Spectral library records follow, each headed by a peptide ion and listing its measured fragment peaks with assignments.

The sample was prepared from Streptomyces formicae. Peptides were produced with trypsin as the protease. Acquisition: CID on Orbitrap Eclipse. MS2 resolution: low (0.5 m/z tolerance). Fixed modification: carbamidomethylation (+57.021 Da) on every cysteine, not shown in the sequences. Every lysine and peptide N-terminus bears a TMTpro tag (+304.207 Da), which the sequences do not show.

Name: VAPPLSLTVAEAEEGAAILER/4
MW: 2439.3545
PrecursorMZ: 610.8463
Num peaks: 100
266.9 8
304.1 30 y2
335.2 12
355.0 30
356.0 46
374.1 6
391.7 11
398.1 7
400.2 16 y3-NH3
417.3 54 y3
426.3 10
432.1 8
435.2 11
451.3 23
452.3 17
475.3 27 b2
482.7 40
483.5 9
485.4 9
488.8 16
504.8 7
512.7 8
526.8 6
528.4 14
530.3 55 y4
531.4 14 y4 iso1
533.3 29
533.9 7
537.2 10
542.4 35
543.0 11
545.3 52
548.3 9
554.3 9
559.2 6
561.6 9
562.2 23
566.3 7
569.3 7
570.3 8
571.5 17
575.2 14
575.6 15
576.2 13
578.3 11
580.3 7
582.9 100
583.5 45
584.6 35
589.3 22
590.4 9
591.9 17
592.4 6
593.2 49
594.2 32
594.9 8
598.9 11
601.4 42 y5
601.9 24
602.4 12
627.4 20 b10++
627.9 10
629.8 20 y12++
630.3 9
631.7 7
658.2 9
669.5 10 b4
672.4 9 y6
675.3 8
675.7 14
676.4 7
679.4 19 y13++
679.9 11
690.9 8
692.0 17 b11++
713.3 18
727.5 17 b12++
728.0 10
729.4 27 y7
729.8 37 y14++
730.4 23
782.4 7 b5
783.2 6
786.4 7 y15++
791.9 6 b13++
792.4 8
814.5 6
823.5 7
830.0 11 y16++
847.6 9
851.6 9 b6-H2O
858.6 16 y8
884.9 7 b15++
920.5 9 b16++
927.5 10
928.6 7
955.4 7
956.0 12 b17++
956.6 11
976.6 14
Probability correct: 0.99